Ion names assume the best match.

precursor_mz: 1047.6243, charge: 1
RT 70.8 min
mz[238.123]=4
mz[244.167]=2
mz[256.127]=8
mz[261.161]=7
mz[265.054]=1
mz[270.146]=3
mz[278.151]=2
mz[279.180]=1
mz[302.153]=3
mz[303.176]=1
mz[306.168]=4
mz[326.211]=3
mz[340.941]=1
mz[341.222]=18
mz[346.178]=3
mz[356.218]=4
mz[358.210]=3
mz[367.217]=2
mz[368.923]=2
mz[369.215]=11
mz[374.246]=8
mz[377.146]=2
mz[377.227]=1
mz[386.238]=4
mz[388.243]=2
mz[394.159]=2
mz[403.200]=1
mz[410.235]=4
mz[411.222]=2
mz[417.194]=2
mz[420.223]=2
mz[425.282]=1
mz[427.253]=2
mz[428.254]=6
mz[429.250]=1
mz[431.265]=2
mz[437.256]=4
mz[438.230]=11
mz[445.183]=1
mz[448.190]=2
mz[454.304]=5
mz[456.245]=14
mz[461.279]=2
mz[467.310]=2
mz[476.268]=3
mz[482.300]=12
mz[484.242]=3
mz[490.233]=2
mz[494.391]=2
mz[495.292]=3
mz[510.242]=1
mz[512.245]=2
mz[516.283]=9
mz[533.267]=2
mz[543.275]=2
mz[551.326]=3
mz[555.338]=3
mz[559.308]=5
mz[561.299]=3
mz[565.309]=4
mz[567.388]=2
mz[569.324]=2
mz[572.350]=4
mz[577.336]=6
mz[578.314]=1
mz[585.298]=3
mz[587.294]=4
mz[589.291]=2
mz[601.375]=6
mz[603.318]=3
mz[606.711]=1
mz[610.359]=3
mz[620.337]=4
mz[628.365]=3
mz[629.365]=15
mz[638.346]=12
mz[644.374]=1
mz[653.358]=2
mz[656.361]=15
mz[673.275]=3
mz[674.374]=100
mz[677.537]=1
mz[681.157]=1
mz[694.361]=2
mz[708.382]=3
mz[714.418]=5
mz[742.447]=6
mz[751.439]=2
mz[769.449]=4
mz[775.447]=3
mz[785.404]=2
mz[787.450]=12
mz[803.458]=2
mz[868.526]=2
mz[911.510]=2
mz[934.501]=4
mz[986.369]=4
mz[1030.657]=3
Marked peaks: 306.168 -> y(3) +SSL, 476.268 -> y(5) +GL, 577.336 -> y(6) +T, 674.374 -> y(7) +P, 787.450 -> y(8) +L, 261.161 -> b(2) +FL, 374.246 -> b(3) +L, 572.350 -> b(5) +PT, 629.365 -> b(6) +G, 742.447 -> b(7) +L, 559.308 -> y(6)-H2O, 656.361 -> y(7)-H2O, 769.449 -> y(8)-H2O, 601.375 -> a(6), 238.123 -> int(PTG-H2O), 256.127 -> int(PTG), 369.215 -> int(LPTG), 425.282 -> int(LLPT), 456.245 -> int(PTGLS), 543.275 -> int(PTGLSS)
Likeliest peptide: FLLPTGLSSL
Confidence in the match: 0.99
Mods: none | Precursor error: +15.1 ppm | Explained intensity: 49% | Bond coverage: 6 of 9 | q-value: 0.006 | Residues the ladder does not order: F1-L2, S8-L10

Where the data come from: The biological material was derived from Homo sapiens. Sample details: material: pancreatic islets; clinical group: non-diabetic donor; treatment: none (untreated); extract: HLA class I-bound peptides (W6/32 immunoprecipitation). No protease digestion was performed before the peptides were measured. Instrument = timsTOF SCP.